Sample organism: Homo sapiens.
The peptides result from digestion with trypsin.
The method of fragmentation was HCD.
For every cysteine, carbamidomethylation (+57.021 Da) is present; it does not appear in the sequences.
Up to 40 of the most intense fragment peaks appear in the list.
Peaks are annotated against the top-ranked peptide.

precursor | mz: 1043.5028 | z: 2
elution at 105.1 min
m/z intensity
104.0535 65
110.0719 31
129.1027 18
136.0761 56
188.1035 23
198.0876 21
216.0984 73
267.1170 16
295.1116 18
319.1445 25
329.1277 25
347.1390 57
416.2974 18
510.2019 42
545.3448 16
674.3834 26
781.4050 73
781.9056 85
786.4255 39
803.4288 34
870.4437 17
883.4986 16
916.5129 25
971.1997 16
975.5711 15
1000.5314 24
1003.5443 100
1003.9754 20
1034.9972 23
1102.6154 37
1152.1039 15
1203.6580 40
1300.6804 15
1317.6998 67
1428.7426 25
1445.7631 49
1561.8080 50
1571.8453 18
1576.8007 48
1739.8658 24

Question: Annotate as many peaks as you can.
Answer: y3 +LRK at 416.2974 | y4 +E at 545.3448 | y5 +E at 674.3834 | y6 +E at 803.4288 | y7 +L at 916.5129 | y8 +S at 1003.5443 | y9 +V at 1102.6154 | y10 +T at 1203.6580 | y11 +N at 1317.6998 | y12 +Q at 1445.7631 | y13 +M at 1576.8007 | y14 +Y at 1739.8658 | y14^2+ at 870.4437 | b2 +NT at 216.0984 | b3 +M at 347.1390 | b4 +Y at 510.2019 | y1-H2O at 129.1027 | y11-NH3 at 1300.6804 | y12-NH3 at 1428.7426 | b2-H2O at 198.0876 | b3-H2O at 329.1277 | a2 at 188.1035 | a3 at 319.1445 | precursor-NH3^2+ at 1034.9972 | internal MY-CO at 267.1170 | internal MY at 295.1116 | imm. M at 104.0535 | imm. Y at 136.0761

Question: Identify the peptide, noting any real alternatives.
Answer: NTMYMQNTVSLEEELRK - 99%

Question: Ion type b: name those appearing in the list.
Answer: b2, b3 and b4.